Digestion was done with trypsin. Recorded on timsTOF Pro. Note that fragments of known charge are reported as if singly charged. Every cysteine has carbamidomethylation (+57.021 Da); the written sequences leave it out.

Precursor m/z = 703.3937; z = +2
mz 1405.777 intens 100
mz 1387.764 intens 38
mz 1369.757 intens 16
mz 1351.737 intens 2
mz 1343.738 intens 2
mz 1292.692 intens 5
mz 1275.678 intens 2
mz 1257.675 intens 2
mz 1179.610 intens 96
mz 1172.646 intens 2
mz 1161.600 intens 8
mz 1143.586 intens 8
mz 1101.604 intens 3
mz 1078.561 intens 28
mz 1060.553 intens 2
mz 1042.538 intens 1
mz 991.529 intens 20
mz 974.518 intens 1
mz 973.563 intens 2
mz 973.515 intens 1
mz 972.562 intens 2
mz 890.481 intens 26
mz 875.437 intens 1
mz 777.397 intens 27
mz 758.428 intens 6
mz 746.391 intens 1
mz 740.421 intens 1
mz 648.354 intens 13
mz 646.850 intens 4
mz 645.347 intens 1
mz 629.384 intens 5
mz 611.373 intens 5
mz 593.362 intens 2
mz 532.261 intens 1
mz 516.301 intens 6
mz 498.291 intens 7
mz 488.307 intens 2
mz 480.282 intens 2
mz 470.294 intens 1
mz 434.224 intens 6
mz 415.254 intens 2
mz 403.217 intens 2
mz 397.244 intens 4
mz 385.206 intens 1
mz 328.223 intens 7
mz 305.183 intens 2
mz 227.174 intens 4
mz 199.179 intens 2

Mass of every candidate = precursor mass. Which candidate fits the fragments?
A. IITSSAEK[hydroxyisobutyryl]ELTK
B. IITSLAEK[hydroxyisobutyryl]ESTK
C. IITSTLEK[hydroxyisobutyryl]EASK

IITSTLEK[hydroxyisobutyryl]EASK, candidate C. Matches (b and y ions) = 8 for A, 8 for B and 19 for C.

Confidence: probable
Assignments: 305.183 = y3, 434.224 = y4, 648.354 = y5, 777.397 = y6, 890.481 = y7, 991.529 = y8, 1078.561 = y9, 1179.610 = y10, 1292.692 = y11, 646.850 = y11++, 227.174 = b2, 328.223 = b3, 415.254 = b4, 516.301 = b5, 629.384 = b6, 758.428 = b7, 972.562 = b8, 1101.604 = b9, 1172.646 = b10, 973.515 = y8-H2O, 1060.553 = y9-H2O, 1161.600 = y10-H2O, 397.244 = b4-H2O, 498.291 = b5-H2O, 611.373 = b6-H2O, 740.421 = b7-H2O, 199.179 = a2, 488.307 = a5, 1405.777 = precursor, 403.217 = internal ITST, 974.518 = y8-H2O 13C